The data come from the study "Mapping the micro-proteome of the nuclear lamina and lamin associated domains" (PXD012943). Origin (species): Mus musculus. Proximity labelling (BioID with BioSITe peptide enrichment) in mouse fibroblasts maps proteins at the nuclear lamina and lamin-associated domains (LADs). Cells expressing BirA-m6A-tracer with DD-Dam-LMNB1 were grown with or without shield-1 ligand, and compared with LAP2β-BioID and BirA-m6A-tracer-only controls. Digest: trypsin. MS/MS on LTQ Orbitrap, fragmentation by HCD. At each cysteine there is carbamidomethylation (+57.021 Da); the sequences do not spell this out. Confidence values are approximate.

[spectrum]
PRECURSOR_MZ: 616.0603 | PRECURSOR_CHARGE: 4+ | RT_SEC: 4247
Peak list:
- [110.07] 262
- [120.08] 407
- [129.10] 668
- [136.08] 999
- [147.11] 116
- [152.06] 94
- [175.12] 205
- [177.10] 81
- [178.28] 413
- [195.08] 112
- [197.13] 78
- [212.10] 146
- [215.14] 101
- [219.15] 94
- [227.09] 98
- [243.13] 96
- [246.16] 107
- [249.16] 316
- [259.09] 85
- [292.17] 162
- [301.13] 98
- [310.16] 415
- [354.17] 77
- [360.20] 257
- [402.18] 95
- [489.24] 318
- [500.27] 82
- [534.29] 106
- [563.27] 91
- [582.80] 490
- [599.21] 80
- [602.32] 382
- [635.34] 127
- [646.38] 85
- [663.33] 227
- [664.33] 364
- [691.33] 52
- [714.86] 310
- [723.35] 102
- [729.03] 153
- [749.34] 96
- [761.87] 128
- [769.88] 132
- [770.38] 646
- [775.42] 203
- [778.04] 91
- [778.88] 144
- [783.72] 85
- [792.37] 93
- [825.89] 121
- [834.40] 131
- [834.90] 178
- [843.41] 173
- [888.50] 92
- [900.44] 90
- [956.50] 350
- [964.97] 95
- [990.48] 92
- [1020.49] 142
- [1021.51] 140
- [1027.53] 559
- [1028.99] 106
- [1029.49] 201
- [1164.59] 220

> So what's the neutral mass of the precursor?
That works out to 2460.212 Da: (m/z − 1.00728) × 4.

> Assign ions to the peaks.
immonium Y = 136.08 | y11-NH3++ = 770.38 | y7 = 1027.53 | y8++ = 582.80 | y5 = 602.32 | y9++ = 664.33 | y6 = 956.50 | y4 = 489.24 | a2 = 249.16 | y10++ = 714.86 | immonium H = 110.07 | y3 = 360.20 | b5 = 663.33 | y8 = 1164.59 | y1 = 175.12 | y15++ isotope = 1029.49 | y12-NH3++ = 834.90 | y12++ = 843.41 | int YK = 292.17 | y16+++ = 729.03 | y11++ = 778.88 | y15-NH3++ = 1020.49 | y11-H2O++ = 769.88 | y12-H2O++ = 834.40 | a5 = 635.34 | y2 = 246.16 | y15++ = 1028.99 | b4 = 534.29 | int EL-CO = 215.14 | int YH = 301.13 | int EL = 243.13 | int TYH = 402.18 | int EE = 259.09 | int KEEL = 500.27

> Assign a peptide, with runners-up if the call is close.
LYKEELEQTYHAK[Biotin]LENAR, probability 90%

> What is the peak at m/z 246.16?
That's y2 at m/z 246.16, in other words the last 2 residues (AR), charge 1+.

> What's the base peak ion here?
The peak at m/z 136.08 is immonium Y: the immonium ion of tyrosine.

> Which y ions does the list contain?
y1, y2, y3, y4, y5, y6, y7, y8, y9, y10, y11, y12, y15 and y16.